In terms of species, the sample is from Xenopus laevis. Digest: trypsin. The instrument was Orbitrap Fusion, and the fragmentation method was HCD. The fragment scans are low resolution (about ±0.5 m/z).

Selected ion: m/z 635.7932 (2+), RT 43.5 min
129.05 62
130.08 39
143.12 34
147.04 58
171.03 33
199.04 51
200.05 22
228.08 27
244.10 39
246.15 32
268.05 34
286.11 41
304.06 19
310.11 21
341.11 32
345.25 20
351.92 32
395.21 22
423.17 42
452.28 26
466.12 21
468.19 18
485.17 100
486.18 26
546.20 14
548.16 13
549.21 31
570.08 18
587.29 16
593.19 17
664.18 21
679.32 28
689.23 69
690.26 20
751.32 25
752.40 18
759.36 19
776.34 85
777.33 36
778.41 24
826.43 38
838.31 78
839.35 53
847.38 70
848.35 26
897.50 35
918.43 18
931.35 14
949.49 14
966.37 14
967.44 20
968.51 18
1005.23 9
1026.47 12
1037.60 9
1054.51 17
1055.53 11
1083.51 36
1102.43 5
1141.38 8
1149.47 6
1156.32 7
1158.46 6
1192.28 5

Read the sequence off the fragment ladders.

Precursor m/z 635.7932 at 2+ works out to 1269.572 Da neutral mass.

For the y series, read from the C-terminus and start from water plus a proton (19.018):
y1 147.04: +128.02 = K/Q
y2 246.15: +99.11 = V
y3 345.25: +99.10 = V
y5 549.21: +203.96 = a gap, perhaps C + T, or F + G, or G + M(+15.99)
y6 664.18: +114.97 = D
y7 751.32: +87.14 = S
y8 838.31: +86.99 = S
y9 967.44: +129.13 = E
y10 1054.51: +87.07 = S
y11 1141.38: +86.87 = S
Step from the final y ion to the whole peptide (MH+): 129.20 = maybe E

What the steps support is [129.20 Da]SSESSD[203.96 Da]VV(K/Q); they leave the rest open.

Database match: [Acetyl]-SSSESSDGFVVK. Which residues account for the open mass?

129.20: [Acetyl]-S, 129.043 by calculation
203.96: GF, 204.090 by calculation
Its calculated mass is 1269.572 Da, and the precursor gives 1269.572.

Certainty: 0.99
Labelled peaks: {"129.05": "y1-H2O", "147.04": "y1", "199.04": "b2-H2O", "228.08": "y2-H2O", "246.15": "y2", "286.11": "b3-H2O", "304.06": "b3", "345.25": "y3", "549.21": "y5", "664.18": "y6", "751.32": "y7", "838.31": "y8", "839.35": "y8 iso1", "949.49": "y9-H2O", "967.44": "y9", "1054.51": "y10", "1055.53": "y10 iso1", "1141.38": "y11"}